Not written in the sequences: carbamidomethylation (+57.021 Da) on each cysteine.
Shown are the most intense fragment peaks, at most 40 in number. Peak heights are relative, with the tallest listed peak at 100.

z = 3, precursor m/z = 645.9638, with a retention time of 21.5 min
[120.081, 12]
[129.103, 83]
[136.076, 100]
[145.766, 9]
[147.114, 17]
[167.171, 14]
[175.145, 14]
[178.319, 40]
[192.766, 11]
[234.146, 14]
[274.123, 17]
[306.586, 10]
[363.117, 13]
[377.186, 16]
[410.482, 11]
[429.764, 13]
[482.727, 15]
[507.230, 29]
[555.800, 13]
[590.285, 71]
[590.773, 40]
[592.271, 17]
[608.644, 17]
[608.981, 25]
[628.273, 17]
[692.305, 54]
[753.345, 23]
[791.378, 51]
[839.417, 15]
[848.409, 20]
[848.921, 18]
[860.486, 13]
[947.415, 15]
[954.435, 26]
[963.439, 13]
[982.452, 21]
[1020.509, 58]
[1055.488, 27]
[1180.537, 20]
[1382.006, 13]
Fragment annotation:
y1 147.114
y4 507.230
y6 692.305
y7 791.378
y8 954.435
y9 1055.488
y10²⁺ 592.271
b5 590.285
b6 753.345
b8 982.452
y1-H2O 129.103
b8-H2O²⁺ 482.727
CMA internal 363.117
YVN internal 377.186
imm. Y 136.076
Suggested sequence: KCMAVYQTYVNAMNDK, probability 0.99
PTMs: only the fixed ones
Theoretical neutral mass: 1934.8689 Da
Share of listed intensity explained: 55%
Bonds covered: 8 of 15
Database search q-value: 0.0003
From protein: Cleavage and polyadenylation specificity factor subunit 3 (CPSF3, Q9UKF6)
Protein positions: 277-292
Residues whose order the peaks leave open: K1-V5, N11-A12, M13-D15

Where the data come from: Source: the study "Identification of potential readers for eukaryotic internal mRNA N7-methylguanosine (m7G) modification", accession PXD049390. The sample comes from Homo sapiens. Conditions of this sample: strain: HepG2; material: cell lysate; extract: biotinylated RNA probe streptavidin pull-down; fraction: gel band 04. The sample was digested using trypsin. Data were collected on Orbitrap Fusion Lumos.